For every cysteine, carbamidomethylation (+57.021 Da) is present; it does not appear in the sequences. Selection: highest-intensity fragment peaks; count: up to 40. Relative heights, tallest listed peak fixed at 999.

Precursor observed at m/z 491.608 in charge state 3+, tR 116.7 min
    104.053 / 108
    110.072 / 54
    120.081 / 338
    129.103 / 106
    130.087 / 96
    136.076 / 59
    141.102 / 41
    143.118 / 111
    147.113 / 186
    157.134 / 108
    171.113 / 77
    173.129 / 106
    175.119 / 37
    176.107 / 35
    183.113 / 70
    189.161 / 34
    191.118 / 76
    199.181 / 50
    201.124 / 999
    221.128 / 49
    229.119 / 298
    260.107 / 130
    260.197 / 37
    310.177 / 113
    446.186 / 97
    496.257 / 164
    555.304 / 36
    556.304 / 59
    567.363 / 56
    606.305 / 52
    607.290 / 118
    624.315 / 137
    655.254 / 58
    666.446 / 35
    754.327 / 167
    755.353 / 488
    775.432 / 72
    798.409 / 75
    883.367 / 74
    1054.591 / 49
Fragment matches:
mz,ion
110.072,Imm-H
120.081,Imm-F
129.103,y1-H2O
130.087,y1-NH3
143.118,a2
147.113,y1
171.113,b2
260.197,y2
567.363,y5
1054.591,y10
Sequences that fit:
* VAFTGSTE(me)VGHLIK (35%)
* something else (65%)

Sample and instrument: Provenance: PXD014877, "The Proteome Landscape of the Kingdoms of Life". The sample: organism: Gallus gallus; fraction: high-pH fraction 7. Digest: trypsin. Instrument used: Q Exactive. Fragmentation used: HCD.